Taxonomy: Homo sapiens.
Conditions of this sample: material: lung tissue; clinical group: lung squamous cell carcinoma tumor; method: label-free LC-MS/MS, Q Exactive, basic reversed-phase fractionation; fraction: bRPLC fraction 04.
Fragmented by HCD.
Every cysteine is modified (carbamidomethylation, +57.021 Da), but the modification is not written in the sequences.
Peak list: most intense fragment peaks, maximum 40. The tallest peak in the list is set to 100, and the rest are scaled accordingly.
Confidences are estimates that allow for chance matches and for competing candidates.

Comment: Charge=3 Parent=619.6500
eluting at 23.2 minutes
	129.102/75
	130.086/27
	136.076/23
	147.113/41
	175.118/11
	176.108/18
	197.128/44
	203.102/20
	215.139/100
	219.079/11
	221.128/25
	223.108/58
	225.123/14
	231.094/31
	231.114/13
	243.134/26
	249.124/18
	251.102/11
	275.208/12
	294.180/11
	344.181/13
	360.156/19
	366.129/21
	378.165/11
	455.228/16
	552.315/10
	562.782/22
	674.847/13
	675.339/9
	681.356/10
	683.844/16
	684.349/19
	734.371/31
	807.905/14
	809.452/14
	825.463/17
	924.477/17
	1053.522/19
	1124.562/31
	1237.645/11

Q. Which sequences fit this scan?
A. ELFTELAEDKENYKK
Chance of being right: 99%

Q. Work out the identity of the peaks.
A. 147.113 y1; 275.208 y2; 552.315 y4; 681.356 y5; 809.452 y6; 924.477 y7; 1053.522 y8; 1124.562 y9; 562.782 y9^2+; 1237.645 y10; 683.844 y11^2+; 734.371 y12^2+; 807.905 y13^2+; 243.134 b2; 129.102 y1-18; 130.086 y1-17; 674.847 y11-18^2+; 675.339 y11-17^2+; 225.123 b2-18; 215.139 a2; 221.128 internal FT-28; 231.114 internal FT-18; 249.124 internal FT; 344.181 internal TEL; 360.156 internal FTE-18; 378.165 internal FTE; 136.076 imm Y; 684.349 y11^2+ 13C

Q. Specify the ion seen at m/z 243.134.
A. It is b2 at m/z 243.134: the first 2 residues (EL), charge 1+.

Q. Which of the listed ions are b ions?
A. b2.